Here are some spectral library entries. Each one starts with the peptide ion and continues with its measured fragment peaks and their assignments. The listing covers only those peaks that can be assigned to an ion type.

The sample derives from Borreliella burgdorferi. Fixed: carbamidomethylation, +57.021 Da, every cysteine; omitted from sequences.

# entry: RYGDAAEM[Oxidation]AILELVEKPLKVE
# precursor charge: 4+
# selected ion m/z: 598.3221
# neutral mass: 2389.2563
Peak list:
136.076 20 (Y immonium)
148.061 9 (y1)
157.134 15 (int AI-CO)
185.129 14 (int AI)
199.180 11 (int IL-CO)
211.144 13 (int PL)
215.139 28 (int LE-CO)
219.080 13 (int M[Oxidation]A)
227.175 12 (int IL)
240.134 17 (int EK-H2O)
243.134 43 (int LE)
247.129 20 (y2)
258.145 10 (int EK)
259.075 10 (int EM[Oxidation]-H2O)
277.086 16 (int EM[Oxidation])
330.113 14 (int AEM[Oxidation]-H2O)
332.164 12 (int M[Oxidation]AI)
339.240 23 (int KPL)
348.123 10 (int AEM[Oxidation])
356.219 25 (int ILE)
375.224 13 (y3)
427.257 9 (int AILE)
438.309 10 (int PLKV)
492.221 64 (b4)
527.831 10 (y9²⁺)
563.258 83 (b5)
585.361 38 (y5)
592.353 11 (y10²⁺)
606.302 40 (a6)
634.296 100 (b6)
648.895 20 (y11²⁺)
695.447 13 (y6-H2O)
713.456 18 (y6)
735.344 19 (a7)
763.339 88 (b7)
824.489 12 (y7-H2O)
842.500 20 (y7)
941.571 19 (y8)
953.415 12 (a9)
981.412 17 (b9)
1054.654 18 (y9)
1183.693 28 (y10)
1296.780 20 (y11)
Estimated confidence: 0.99